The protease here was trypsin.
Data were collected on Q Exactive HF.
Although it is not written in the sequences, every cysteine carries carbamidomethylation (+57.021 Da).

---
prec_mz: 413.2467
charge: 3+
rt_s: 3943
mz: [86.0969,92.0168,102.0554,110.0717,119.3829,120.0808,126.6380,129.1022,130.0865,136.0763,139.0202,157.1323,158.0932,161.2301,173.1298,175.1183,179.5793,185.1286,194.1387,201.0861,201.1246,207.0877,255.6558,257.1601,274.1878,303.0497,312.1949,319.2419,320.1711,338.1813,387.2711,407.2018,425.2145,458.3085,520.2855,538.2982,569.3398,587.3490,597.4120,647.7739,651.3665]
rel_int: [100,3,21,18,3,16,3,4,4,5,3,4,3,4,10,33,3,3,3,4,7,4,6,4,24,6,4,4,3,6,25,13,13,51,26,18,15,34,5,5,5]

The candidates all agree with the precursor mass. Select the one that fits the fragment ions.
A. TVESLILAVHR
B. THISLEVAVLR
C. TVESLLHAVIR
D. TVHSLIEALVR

Answer: D
The b and y ions that match come to 2 for A, 4 for B, 5 for C and 10 for D.

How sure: 99%
Peak annotations:
- imm(L/I), 86.10
- imm(E), 102.06
- imm(H), 110.07
- AL-CO internal, 157.13
- y1-NH3, 158.09
- a2, 173.13
- y1, 175.12
- AL internal, 185.13
- y3++, 194.14
- EA internal, 201.09
- b2, 201.12
- y2-NH3, 257.16
- y2, 274.19
- b3-H2O, 320.17
- b3, 338.18
- y3, 387.27
- b4-H2O, 407.20
- b4, 425.21
- y4, 458.31
- b5-H2O, 520.29
- b5, 538.30
- y5-H2O, 569.34
- y5, 587.35